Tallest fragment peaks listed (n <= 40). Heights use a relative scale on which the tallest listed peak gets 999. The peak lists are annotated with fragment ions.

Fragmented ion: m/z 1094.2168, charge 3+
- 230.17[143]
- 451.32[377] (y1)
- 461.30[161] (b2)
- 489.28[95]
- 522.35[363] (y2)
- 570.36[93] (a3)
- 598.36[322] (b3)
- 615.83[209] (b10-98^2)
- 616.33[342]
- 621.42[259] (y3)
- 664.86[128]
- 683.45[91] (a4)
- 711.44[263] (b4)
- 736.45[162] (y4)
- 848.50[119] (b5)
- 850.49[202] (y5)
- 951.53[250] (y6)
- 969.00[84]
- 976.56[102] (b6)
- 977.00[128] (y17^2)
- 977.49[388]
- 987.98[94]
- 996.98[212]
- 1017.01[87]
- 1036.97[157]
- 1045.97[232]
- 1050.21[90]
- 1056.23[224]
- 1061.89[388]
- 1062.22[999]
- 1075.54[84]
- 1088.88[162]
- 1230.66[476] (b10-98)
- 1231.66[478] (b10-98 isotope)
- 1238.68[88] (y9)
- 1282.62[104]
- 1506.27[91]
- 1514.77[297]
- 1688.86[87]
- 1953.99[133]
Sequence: (+304.21)-GVHIHQAGGS(+79.97)PPASSTSSSSLTNDVAK(+304.21)
Probability correct: 0.98
PTMs: a TMTpro tag on the N-terminus, phosphorylation on S10 and a TMTpro tag on K27 | Calculated monoisotopic mass: 3279.6382 Da | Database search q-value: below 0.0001 | Source protein: Regulatory-associated protein of mTOR (RPTOR, Q8N122) | Measured neutral mass: 3279.629 Da | Order taken from the database: G1-V2, A7-S10, P11-S18, S19-L21

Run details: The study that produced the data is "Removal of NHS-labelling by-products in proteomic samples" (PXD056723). The study's record names Homo sapiens and Bos taurus. Protease used: trypsin. Spectra from Orbitrap Ascend, fragmentation method HCD.